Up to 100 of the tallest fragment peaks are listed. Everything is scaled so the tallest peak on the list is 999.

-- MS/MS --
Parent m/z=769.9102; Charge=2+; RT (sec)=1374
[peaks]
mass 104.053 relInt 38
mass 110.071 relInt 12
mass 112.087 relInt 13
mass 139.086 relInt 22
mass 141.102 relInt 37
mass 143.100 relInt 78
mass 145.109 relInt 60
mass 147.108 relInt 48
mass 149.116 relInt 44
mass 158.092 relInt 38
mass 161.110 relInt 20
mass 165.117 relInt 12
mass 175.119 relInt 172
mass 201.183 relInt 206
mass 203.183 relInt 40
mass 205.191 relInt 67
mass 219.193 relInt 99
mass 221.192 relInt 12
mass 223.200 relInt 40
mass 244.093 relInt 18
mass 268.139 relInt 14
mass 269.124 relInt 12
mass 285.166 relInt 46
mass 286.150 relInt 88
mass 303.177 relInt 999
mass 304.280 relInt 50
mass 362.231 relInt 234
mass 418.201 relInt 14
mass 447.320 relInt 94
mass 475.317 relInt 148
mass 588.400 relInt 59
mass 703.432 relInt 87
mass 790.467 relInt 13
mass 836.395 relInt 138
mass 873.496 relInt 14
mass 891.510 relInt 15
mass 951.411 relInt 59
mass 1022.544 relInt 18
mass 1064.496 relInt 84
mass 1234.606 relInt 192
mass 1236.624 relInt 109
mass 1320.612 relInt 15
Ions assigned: 104.053 (M immonium), 112.087 (R-NH3 immonium), 158.092 (y1-NH3), 175.119 (y1), 244.093 (internal DQ), 285.166 (y2-H2O), 286.150 (y2-NH3), 303.177 (y2), 362.231 (b1), 418.201 (y3), 447.320 (a2), 475.317 (b2), 588.400 (b3), 703.432 (b4), 790.467 (b5), 836.395 (y7), 873.496 (b6-H2O), 891.510 (b6), 951.411 (y8), 1022.544 (b7), 1064.496 (y9), 1236.624 (b9)
Rank 1: [+304.2054]-GIIDSTMVDQR 0.99
Modified residues: an iTRAQ 8-plex tag on the N-terminus
Calculated monoisotopic mass: 1537.8077 Da
Precursor mass error: -1.2 ppm
Intensity explained: 70%
Bonds covered: 10 of 10
Precursor neutral mass: 1537.806 Da
Stretches of unproven order: none

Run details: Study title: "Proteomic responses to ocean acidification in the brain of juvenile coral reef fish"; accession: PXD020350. Species: Acanthochromis polyacanthus. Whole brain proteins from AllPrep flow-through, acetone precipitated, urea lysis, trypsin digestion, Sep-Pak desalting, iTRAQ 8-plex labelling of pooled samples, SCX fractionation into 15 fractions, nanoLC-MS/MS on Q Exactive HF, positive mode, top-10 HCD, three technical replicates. Recorded for this sample: material: whole brain; time: juvenile, 5 weeks old; extract: protein, tryptic peptides, SCX fractionated; mixed channels: control and elevated CO2 (short-term, long-term, inter-generational) for sensitive and tolerant parental phenotypes. enzyme=trypsin. Data acquired on Q Exactive HF.